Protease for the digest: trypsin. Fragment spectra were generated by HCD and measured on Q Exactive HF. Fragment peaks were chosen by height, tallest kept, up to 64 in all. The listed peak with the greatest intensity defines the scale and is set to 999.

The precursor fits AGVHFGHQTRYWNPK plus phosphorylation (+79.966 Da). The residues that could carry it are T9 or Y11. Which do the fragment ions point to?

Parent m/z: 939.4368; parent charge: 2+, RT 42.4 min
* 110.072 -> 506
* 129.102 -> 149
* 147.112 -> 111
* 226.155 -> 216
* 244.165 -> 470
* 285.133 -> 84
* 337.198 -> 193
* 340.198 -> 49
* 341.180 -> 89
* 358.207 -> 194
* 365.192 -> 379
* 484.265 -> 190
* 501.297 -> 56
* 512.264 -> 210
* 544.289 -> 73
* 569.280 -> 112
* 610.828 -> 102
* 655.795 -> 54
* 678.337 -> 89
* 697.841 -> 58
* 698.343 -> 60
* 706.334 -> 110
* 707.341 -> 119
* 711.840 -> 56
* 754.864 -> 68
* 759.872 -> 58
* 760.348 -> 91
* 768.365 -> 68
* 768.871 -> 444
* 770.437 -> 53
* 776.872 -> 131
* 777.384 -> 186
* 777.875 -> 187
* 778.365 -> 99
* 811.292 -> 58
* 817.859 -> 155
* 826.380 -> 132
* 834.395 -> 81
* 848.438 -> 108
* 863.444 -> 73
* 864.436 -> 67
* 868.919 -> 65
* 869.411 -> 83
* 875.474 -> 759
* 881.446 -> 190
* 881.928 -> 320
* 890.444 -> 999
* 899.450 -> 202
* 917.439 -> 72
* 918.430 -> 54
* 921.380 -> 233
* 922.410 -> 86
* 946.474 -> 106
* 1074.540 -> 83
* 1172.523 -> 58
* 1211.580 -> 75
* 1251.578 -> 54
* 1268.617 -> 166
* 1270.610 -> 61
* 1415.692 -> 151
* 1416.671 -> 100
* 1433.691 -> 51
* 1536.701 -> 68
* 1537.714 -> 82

The signal assigned to y5 at 707.341 and y6 at 863.444 is compatible with T9 and not with Y11. AGVHFGHQT[Phospho]RYWNPK, modified at T9.

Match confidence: 95%
Fragment ions: 110.07 (imm(H)) | 129.10 (y1-H2O) | 147.11 (y1) | 226.16 (y2-H2O) | 244.17 (y2) | 285.13 (internal-HF) | 337.20 (a4) | 340.20 (y3-H2O) | 341.18 (y3-NH3) | 358.21 (y3) | 365.19 (b4) | 484.27 (a5) | 512.26 (b5) | 544.29 (y4) | 569.28 (b6) | 706.33 (b7) | 707.34 (y5) | 711.84 (b12-H3PO4++) | 768.87 (b13-H3PO4++) | 776.87 (y12-H3PO4++) | 817.86 (b13++) | 834.40 (b8) | 863.44 (y6) | 890.44 (parent-H3PO4++) | 917.44 (b9-H3PO4) | 946.47 (y7-H3PO4) | 1074.54 (y8-H3PO4) | 1172.52 (y8) | 1268.62 (y10-H3PO4) | 1415.69 (y11-H3PO4) | 1536.70 (b13-H3PO4) | 1537.71 (b13-H3PO4 13C)